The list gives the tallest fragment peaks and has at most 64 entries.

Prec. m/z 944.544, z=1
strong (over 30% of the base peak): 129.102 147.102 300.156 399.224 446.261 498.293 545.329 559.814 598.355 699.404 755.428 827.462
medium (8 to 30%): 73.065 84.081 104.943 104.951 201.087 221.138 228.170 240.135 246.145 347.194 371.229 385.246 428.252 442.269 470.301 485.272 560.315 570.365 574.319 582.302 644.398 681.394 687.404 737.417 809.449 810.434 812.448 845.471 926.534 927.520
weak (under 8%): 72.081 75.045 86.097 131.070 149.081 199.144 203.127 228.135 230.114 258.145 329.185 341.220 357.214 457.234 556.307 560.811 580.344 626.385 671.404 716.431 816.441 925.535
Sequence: KEIGGLTQV (prob. 0.99)
Modifications: none; Molecular formula: C41H73N11O14; Calculated monoisotopic mass: 943.5338 Da; Matched intensity: 41%; Bonds covered: 8 of 8; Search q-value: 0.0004; Order not fixed by the main ion series: none
Identified fragments: 246.145: y2, 347.194: y3, 574.319: y6, 687.404: y7, 816.441: y8, 258.145: b2, 371.229: b3, 428.252: b4, 485.272: b5, 598.355: b6, 699.404: b7, 827.462: b8, 228.135: y2-H2O, 442.269: y4-H2O, 556.307: y6-H2O, 580.344: b6-H2O, 681.394: b7-H2O, 809.449: b8-H2O, 810.434: b8-NH3, 570.365: a6, 671.404: a7, 926.534: prec-H2O, 927.520: prec-NH3, 300.156: internal-EIG, 341.220: internal-IGGL, 72.081: Imm-V, 84.081: Imm-K-NH3, 86.097: Imm-L/I

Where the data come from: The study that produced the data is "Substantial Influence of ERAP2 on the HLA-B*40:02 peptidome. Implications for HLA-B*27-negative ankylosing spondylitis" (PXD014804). The specimen is from Homo sapiens. The experiment did not involve protease digestion of the sample. Spectra from Q Exactive, fragmentation method HCD.